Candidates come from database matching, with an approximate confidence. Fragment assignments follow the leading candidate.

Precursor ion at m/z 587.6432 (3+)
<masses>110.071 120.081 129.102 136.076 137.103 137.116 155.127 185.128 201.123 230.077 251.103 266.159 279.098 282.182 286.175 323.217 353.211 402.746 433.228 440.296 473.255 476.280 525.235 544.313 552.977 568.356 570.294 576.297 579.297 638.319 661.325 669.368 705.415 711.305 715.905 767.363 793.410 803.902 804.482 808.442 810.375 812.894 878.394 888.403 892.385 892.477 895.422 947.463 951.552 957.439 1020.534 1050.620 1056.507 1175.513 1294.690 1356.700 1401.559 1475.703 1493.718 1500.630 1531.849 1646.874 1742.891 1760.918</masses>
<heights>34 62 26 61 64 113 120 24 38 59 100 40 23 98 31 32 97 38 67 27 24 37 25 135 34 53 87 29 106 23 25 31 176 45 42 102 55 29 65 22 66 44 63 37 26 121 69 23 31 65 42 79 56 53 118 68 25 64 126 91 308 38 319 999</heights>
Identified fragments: 110.071: Imm-H | 120.081: Imm-F | 137.116: y1-H2O | 155.127: y1 | 230.077: b2 | 286.175: internal-TAI | 353.211: y6^2+ | 402.746: y7^2+ | 440.296: y4 | 476.280: y8^2+ | 568.356: y5 | 705.415: y6 | 711.305: b6 | 715.905: y12^2+ | 803.902: b14^2+ | 804.482: y7 | 810.375: b7 | 951.552: y8 | 957.439: b8 | 1050.620: y9 | 1056.507: b9 | 1294.690: y11 | 1475.703: b13-H2O | 1493.718: b13 | 1531.849: y13 | 1646.874: y14 | 1760.918: p
Suggested sequence: NDTK(+8.01)EDVFVHQTAIK(+8.01) (99%)
PTMs: a heavy SILAC label on K4 and a heavy SILAC label on K15 | Elemental formula: C64[13C]12H121N17[15N]4O26 | Calculated monoisotopic mass: 1759.9076 Da | Intensity explained: 57% | Neutral mass: 1759.908 Da

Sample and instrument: Species of origin: Homo sapiens. Experimental condition: strain: Jurkat T cells with heavy-labelled Raji B cells; material: PD-1-OST affinity-purified complexes from cell lysate; extract: Strep-Tactin affinity purification. Protease for the digest: trypsin. The peptides were measured on Orbitrap Fusion Lumos. Processing: isotope clusters collapsed and converted to charge 1; other peaks left as measured.